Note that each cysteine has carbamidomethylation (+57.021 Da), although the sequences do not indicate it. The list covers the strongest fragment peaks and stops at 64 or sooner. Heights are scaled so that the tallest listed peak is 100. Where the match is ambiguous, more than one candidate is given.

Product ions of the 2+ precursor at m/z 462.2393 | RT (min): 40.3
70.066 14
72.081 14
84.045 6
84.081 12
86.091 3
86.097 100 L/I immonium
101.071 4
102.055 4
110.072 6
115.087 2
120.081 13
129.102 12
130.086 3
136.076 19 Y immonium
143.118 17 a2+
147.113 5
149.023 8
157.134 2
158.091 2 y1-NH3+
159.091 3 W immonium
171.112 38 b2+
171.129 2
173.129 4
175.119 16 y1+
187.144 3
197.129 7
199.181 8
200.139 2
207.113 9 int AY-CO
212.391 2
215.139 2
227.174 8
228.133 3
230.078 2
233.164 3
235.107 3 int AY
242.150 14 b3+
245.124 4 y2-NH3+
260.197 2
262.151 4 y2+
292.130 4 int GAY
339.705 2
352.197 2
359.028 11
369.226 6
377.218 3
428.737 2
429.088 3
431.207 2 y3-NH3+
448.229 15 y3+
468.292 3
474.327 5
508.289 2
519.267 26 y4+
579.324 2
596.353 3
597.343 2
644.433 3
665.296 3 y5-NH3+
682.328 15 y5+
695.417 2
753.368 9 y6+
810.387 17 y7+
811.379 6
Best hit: LGAYAWSR (99%)
PTMs: none
Bond coverage: 7 of 7
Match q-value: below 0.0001
Protein match: Obscurin (Obscn, A2AAJ9)
Residues: 553-560
Species: Mus musculus
Observed mass: 922.464 Da
Stretches of unproven order: none

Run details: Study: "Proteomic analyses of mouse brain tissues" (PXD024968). The sample was taken from Mus musculus. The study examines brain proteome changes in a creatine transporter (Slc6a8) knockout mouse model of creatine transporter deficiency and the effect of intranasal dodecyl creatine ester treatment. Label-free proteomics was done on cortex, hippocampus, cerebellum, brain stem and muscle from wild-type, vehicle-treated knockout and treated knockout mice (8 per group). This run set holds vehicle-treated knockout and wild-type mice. The proteins had been digested by trypsin. How were the spectra acquired? On Q Exactive HF, using HCD.